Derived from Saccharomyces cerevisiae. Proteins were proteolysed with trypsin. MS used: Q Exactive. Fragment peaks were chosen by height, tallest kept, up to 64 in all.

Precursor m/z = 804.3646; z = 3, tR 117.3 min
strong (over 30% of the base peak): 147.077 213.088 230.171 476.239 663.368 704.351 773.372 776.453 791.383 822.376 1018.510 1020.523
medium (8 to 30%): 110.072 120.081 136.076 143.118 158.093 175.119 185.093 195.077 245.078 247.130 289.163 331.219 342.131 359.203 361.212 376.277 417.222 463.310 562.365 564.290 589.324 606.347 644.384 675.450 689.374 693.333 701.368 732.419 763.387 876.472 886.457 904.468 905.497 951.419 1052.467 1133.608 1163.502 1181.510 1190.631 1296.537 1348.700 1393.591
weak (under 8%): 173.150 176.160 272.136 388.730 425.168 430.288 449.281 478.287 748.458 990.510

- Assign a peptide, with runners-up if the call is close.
  [TMT6plex]-MDLDSINPDETEEEFQNR (confident, 99%)

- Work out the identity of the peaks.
  175.119 y(1)+, 289.163 y(2)+, 417.222 y(3)+, 564.290 y(4)+, 693.333 y(5)+, 822.376 y(6)+, 951.419 y(7)+, 1052.467 y(8)+, 1181.510 y(9)+, 1296.537 y(10)+, 1393.591 y(11)+, 361.212 b(1)+, 476.239 b(2)+, 589.324 b(3)+, 704.351 b(4)+, 791.383 b(5)+, 904.468 b(6)+, 1018.510 b(7)+, 158.093 y(1)-NH3+, 272.136 y(2)-NH3+, 1163.502 y(9)-H2O+, 773.372 b(5)-H2O+, 886.457 b(6)-H2O+, 763.387 a(5)+, 876.472 a(6)+, 990.510 a(7)+, 185.093 internal-PD-CO, 213.088 internal-PD, 245.078 internal-DE, 342.131 internal-PDE, 120.081 Imm-F, 230.171 intact tag

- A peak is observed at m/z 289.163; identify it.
  m/z 289.163 represents y(2)+, namely the last 2 residues (NR), charge 1+.